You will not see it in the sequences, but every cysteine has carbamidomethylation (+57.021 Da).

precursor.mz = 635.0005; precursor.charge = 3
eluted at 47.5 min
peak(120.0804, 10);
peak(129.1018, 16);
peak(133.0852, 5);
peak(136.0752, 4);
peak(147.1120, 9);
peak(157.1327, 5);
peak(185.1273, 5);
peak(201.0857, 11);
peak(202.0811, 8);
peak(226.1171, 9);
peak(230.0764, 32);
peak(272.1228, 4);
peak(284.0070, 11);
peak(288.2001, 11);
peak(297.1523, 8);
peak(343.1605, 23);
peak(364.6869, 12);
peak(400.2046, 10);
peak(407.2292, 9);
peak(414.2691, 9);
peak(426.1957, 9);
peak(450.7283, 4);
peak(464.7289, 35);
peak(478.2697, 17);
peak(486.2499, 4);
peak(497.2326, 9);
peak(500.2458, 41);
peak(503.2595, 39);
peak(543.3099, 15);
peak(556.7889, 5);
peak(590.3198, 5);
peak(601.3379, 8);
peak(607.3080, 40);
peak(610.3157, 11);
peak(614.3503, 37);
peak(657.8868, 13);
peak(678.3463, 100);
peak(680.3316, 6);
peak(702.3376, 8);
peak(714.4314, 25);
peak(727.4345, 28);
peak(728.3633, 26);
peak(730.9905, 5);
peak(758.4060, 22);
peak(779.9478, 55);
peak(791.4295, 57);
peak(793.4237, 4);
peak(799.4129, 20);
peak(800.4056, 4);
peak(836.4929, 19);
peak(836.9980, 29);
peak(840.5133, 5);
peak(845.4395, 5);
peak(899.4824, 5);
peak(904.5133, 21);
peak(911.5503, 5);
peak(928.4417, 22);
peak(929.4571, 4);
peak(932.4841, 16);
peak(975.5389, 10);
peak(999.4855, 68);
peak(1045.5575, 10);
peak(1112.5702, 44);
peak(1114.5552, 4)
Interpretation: KGPGYPQAEALLAEAM(ox)LK (very strong)
Molecular formula: C85H139N21O26S; Precursor error: -6.5 ppm; Share of listed intensity explained: 69%; Observed mass: 1901.980 Da; Stretches of unproven order: K1-Y5, P6-Q7, M16-L17
Matched peaks: 129.1018 = y1-H2O, 133.0852 = b3-H2O++, 136.0752 = imm. Y, 147.1120 = y1, 157.1327 = int. AL-CO, 185.1273 = int. AL, 201.0857 = int. AE, 226.1171 = int. PQ, 272.1228 = int. AEA, 297.1523 = int. PQA, 364.6869 = b7++, 400.2046 = b8++, 407.2292 = y3, 414.2691 = y4-CH4SO, 426.1957 = int. PQAE, 464.7289 = b9++, 478.2697 = y4, 497.2326 = int. PQAEA, 500.2458 = b10++, 503.2595 = b5, 543.3099 = y5-CH4SO, 556.7889 = b11++, 607.3080 = y5, 610.3157 = int. PQAEAL, 614.3503 = y6-CH4SO, 678.3463 = y6, 727.4345 = y7-CH4SO, 728.3633 = b7, 791.4295 = y7, 799.4129 = b8, 840.5133 = y8-CH4SO, 904.5133 = y8, 911.5503 = y9-CH4SO, 928.4417 = b9, 975.5389 = y9, 999.4855 = b10, 1112.5702 = b11

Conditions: In terms of species, the sample is from Homo sapiens. Ion dissociation was performed by HCD.